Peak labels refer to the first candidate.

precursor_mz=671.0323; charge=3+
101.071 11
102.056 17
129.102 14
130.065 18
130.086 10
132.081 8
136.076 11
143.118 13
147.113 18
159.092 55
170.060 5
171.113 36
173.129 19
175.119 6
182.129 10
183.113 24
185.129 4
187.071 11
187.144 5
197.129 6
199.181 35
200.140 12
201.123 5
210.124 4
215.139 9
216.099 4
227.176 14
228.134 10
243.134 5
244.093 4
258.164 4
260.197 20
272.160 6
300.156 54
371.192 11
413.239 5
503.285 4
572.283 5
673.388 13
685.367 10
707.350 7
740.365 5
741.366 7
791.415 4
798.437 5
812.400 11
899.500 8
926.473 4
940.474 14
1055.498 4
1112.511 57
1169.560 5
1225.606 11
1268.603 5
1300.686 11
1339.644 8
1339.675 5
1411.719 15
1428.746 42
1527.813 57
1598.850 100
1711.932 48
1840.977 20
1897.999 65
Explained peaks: 147.113 y1 +K, 260.197 y2 +L, 503.285 y4 +NE, 673.388 y6 +GL, 1300.686 y11, 1428.746 y12 +Q, 1527.813 y13 +V, 1598.850 y14 +A, 1711.932 y15 +L, 1840.977 y16 +E, 1897.999 y17 +G, 171.113 b2 +LG, 300.156 b3 +E, 413.239 b4 +L, 129.102 y1-H2O, 130.086 y1-NH3, 1411.719 y12-NH3, 791.415 y14-NH3 2+, 143.118 a2, 272.160 a3, 185.129 internal-LA, 187.071 internal-GE, 200.140 internal-VQ-CO, 215.139 internal-EL-CO, 216.099 internal-QD-CO, 228.134 internal-VQ, 243.134 internal-EL, 244.093 internal-QD, 371.192 internal-GELA, 101.071 immonium Q, 102.056 immonium E
Peptide: LGELAVQQDRLDGLNELK
Confidence: 0.99
PTMs: none; Elemental formula: C86H147N25O30; Monoisotopic mass: 2010.0746 Da; Precursor error: +0.2 ppm

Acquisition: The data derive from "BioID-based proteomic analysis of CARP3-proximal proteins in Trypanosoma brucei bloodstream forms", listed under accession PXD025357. This sample is of Trypanosoma brucei origin. Proteins were cut into peptides with trypsin. Source instrument: Q Exactive. Multiply charged fragments may be listed at their singly charged m/z, since the data were charge-deconvoluted.